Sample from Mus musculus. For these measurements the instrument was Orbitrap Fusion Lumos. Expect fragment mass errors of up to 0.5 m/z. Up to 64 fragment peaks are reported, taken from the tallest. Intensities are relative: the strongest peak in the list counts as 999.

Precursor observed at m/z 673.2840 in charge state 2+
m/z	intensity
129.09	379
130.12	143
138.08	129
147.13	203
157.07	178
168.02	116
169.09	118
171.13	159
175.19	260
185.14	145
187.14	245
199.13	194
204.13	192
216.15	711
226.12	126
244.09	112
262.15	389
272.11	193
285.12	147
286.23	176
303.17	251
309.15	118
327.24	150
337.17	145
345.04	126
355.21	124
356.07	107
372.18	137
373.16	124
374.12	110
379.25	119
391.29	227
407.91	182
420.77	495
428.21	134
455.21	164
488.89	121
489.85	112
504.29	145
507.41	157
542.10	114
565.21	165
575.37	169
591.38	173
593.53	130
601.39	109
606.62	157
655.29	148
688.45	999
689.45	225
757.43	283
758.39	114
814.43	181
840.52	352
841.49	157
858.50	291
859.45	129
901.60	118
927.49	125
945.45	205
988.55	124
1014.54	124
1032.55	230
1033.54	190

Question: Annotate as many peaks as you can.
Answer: y1 (175.19); b2-NH3 (199.13); b2 (216.15); y2 (262.15); b3-H2O (285.12); b3-NH3 (286.23); b3 (303.17); b4-H2O (372.18); y3 (391.29); y7++ (428.21); y4 (504.29); y5 (591.38); y6 (688.45); y6 isotope (689.45); y7-H3PO4 (757.43); y7-H3PO4 isotope (758.39); y8-H3PO4 (858.50); y8-H3PO4 isotope (859.45); a9 (927.49); y9-H3PO4 (945.45); y10-H3PO4 (1032.55); y10-H3PO4 isotope (1033.54)

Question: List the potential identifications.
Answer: TNSSTS(ph)PSLESR [0.98]

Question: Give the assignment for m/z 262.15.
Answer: The ion y2 accounts for m/z 262.15: the last 2 residues (SR), charge 1+.

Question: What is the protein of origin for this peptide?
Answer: Adenomatous polyposis coli protein 2 (Apc2, Q9Z1K7), residues 2171 to 2182.